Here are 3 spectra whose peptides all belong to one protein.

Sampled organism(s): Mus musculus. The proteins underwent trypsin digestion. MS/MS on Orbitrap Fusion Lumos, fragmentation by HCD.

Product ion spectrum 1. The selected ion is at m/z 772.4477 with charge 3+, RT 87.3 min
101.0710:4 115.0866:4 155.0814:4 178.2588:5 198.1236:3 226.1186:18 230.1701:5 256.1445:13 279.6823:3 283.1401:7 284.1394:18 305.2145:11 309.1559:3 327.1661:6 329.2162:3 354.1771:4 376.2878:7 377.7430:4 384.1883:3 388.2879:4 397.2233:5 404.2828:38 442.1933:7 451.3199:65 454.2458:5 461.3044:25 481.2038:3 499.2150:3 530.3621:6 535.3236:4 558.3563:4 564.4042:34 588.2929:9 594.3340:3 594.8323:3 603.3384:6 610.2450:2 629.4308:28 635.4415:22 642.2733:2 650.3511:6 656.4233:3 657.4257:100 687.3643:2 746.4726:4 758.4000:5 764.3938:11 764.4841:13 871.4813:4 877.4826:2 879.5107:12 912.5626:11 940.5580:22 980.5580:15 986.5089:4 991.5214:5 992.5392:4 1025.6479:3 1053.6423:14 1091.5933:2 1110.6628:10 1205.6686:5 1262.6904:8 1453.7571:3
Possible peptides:
1. [TMTpro]-VGPVPWLGPQTDEAIK[TMTpro] 99%
Labelled peaks: 451.32: y1 +K[TMTpro], 564.40: y2 +I, 635.44: y3 +A, 764.48: y4 +E, 879.51: y5 +D, 980.56: y6 +T, 1205.67: y8 +PQ, 603.34: y8++, 1262.69: y9 +G, 404.28: b1 +[TMTpro]-V, 461.30: b2 +G, 558.36: b3 +P, 657.43: b4 +V, 940.56: b6 +PW, 1053.64: b7 +L, 1110.66: b8 +G, 746.47: y4-H2O, 1091.59: y7-NH3, 594.33: y8-H2O++, 376.29: a1, 530.36: a3, 629.43: a4, 912.56: a6, 1025.65: a7, 155.08: int GP, 198.12: int PQ-CO, 226.12: int PQ, 256.14: int PW-CO, 283.14: int GPQ, 284.14: int PW, 309.16: int PQT-H2O, 327.17: int PQT, 384.19: int GPQT, 397.22: int PWL, 442.19: int PQTD, 454.25: int PWLG, 642.27: int PQTDEA, 101.07: Q immonium, 305.21: intact tag, 594.83: y8-H2O++ iso1

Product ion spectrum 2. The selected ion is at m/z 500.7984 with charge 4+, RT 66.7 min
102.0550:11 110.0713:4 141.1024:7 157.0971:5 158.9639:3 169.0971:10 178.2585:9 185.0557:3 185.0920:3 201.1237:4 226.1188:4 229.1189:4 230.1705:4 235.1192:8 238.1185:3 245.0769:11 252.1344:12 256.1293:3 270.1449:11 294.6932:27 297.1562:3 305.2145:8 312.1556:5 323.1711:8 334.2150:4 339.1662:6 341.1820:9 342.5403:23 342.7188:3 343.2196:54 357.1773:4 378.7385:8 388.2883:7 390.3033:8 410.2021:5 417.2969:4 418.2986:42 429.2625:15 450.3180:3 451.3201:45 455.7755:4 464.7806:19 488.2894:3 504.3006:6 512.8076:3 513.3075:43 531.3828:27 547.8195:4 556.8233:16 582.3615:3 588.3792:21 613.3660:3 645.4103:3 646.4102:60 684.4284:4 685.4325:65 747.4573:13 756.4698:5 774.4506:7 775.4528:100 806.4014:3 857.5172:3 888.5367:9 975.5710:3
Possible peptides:
1. [TMTpro]-LLDELSPATAPHK[TMTpro] 99%
Labelled peaks: 451.32: y1 +K[TMTpro], 588.38: y2 +H, 294.69: y2++, 685.43: y3 +P, 343.22: y3++, 756.47: y4 +A, 378.74: y4++, 857.52: y5 +T, 429.26: y5++, 464.78: y6++ +A, 513.31: y7++ +P, 342.54: y7+++, 556.82: y8++ +S, 613.37: y9++ +L, 418.30: b1 +[TMTpro]-L, 531.38: b2 +L, 646.41: b3 +D, 775.45: b4 +E, 888.54: b5 +L, 975.57: b6 +S, 455.78: y6-H2O++, 504.30: y7-H2O++, 547.82: y8-H2O++, 390.30: a1, 747.46: a4, 141.10: int PA-CO, 157.10: int SP-CO, 169.10: int PA, 185.09: int SP, 201.12: int LS, 229.12: int LD, 235.12: int PH, 238.12: int SPA-H2O, 245.08: int DE, 252.13: int PAT-H2O, 256.13: int SPA, 270.14: int PAT, 341.18: int PATA, 357.18: int SPAT, 102.06: E immonium, 110.07: H immonium, 305.21: intact tag

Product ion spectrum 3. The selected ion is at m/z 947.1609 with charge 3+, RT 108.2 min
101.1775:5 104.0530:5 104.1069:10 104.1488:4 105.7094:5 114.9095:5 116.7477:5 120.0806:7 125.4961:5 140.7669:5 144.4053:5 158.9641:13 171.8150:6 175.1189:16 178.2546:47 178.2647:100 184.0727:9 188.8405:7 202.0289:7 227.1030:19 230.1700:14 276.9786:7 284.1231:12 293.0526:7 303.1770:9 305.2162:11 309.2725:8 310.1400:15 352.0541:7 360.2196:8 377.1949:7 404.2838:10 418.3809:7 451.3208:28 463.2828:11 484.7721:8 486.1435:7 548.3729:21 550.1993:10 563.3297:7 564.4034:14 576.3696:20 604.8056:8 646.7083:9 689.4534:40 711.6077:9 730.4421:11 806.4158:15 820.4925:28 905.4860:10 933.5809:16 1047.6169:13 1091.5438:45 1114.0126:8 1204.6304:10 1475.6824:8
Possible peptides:
1. [TMTpro]-TGILMLNM[Oxidation]GGPETLGEVQDFLQR 99%
Labelled peaks: 175.12: y1 +R, 303.18: y2 +Q, 563.33: y4 +FL, 806.42: y6 +QD, 905.49: y7 +V, 1091.54: y9 +GE, 1204.63: y10 +L, 463.28: b2 +[TMTpro]-TG, 576.37: b3 +I, 689.45: b4 +L, 820.49: b5 +M, 933.58: b6 +L, 1047.62: b7 +N, 548.37: a3, 284.12: int GPE, 104.05: M immonium, 120.08: F immonium, 305.22: intact tag

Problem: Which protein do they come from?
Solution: Ferrochelatase, mitochondrial (Fech, P22315).

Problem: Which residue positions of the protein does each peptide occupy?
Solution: TGILMLNMGGPETLGEVQDFLQR (68-90), LLDELSPATAPHK (145-157), VGPVPWLGPQTDEAIK (304-319).

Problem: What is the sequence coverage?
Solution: 12% coverage, from 52 of 422 residues.